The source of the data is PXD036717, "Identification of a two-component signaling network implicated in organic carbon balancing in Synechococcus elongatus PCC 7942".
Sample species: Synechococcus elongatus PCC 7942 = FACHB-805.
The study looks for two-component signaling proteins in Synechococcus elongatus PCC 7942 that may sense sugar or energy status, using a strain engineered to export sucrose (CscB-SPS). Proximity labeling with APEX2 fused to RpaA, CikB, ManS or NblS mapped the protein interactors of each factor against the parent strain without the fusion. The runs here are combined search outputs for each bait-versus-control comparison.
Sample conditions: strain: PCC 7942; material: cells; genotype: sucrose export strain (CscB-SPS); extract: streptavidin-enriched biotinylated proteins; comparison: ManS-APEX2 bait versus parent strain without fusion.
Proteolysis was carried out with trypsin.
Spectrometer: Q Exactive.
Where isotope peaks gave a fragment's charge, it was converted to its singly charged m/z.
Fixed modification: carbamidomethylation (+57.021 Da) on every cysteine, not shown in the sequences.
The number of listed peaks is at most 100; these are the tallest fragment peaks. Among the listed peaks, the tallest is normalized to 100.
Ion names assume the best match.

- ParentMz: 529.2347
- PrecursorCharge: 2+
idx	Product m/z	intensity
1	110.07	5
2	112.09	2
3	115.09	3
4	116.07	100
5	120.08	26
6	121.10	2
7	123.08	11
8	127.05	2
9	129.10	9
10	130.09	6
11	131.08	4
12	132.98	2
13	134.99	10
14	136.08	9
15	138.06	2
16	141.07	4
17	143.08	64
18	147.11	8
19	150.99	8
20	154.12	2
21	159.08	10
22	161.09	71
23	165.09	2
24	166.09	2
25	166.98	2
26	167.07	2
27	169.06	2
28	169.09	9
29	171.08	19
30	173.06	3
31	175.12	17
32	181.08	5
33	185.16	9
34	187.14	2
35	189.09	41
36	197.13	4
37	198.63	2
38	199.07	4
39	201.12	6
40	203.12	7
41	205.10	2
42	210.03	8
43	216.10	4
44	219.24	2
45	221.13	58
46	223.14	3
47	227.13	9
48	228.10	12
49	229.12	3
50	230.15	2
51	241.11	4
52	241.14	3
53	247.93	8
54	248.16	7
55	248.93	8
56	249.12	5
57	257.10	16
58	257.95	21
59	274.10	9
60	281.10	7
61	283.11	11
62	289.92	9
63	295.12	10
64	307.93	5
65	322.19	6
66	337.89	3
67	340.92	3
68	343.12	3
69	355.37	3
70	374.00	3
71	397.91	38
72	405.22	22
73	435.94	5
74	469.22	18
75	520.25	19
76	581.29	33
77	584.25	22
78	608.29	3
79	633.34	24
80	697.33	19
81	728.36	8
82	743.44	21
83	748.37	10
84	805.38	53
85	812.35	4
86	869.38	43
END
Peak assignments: 175.12 is y1+ +R | 322.19 is y2+ +F | 469.22 is y3+ +M[Oxidation] | 584.25 is y4+ +D | 697.33 is y5+ +L | 869.38 is y7+ +GD | 189.09 is b2+ +ST | 405.22 is y3-CH4SO+ | 520.25 is y4-CH4SO+ | 633.34 is y5-CH4SO+ | 805.38 is y7-CH4SO+ | 171.08 is b2-H2O+ | 228.10 is b3-H2O+ | 343.12 is b4-H2O+ | 161.09 is a2+ | 274.10 is int(TGD) | 112.09 is immonium R-NH3 | 120.08 is immonium F
ID: STGDLDM[Oxidation]FR, 0.99
Modified residues: oxidation on M7
Chemical formula: C43H68N12O17S
Error: +0.2 ppm
Matched intensity: 39%
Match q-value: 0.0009
Source protein: Uncharacterized protein (Synpcc7942_0843, Q31PZ5)
Protein positions: 127-135